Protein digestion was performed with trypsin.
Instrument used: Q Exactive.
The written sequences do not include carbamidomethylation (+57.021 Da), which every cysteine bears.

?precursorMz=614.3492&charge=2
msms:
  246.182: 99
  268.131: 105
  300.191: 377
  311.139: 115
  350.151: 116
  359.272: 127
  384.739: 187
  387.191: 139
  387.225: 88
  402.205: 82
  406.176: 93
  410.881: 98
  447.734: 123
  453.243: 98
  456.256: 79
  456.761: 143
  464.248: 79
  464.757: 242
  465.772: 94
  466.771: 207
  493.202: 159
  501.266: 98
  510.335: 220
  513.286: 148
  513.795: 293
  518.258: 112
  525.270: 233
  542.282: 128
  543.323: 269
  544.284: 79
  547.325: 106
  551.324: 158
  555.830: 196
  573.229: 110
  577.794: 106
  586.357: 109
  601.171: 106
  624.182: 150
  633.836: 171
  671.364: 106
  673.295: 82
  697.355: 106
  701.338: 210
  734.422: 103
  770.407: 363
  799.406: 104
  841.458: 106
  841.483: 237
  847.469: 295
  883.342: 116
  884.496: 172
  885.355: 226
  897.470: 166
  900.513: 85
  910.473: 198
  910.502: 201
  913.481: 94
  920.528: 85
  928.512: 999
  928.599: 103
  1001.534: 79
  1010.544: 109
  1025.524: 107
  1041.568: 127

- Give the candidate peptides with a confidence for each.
  VKSGELGGLSPLA
Confidence in the match: firm, 98%

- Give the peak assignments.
  300.191 y3+
387.225 y4+
464.757 b10++
501.266 b5+
513.286 b11++
671.364 b7+
841.483 b9+
900.513 a10+
910.502 b10-H2O+
913.481 y10+
928.512 b10+

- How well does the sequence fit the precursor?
  Computed m/z 614.3508, giving -2.6 ppm error.

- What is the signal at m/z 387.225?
  m/z 387.225: y4+, the last 4 residues (SPLA), charge 1+.

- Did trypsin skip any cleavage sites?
  1 in total, after K2.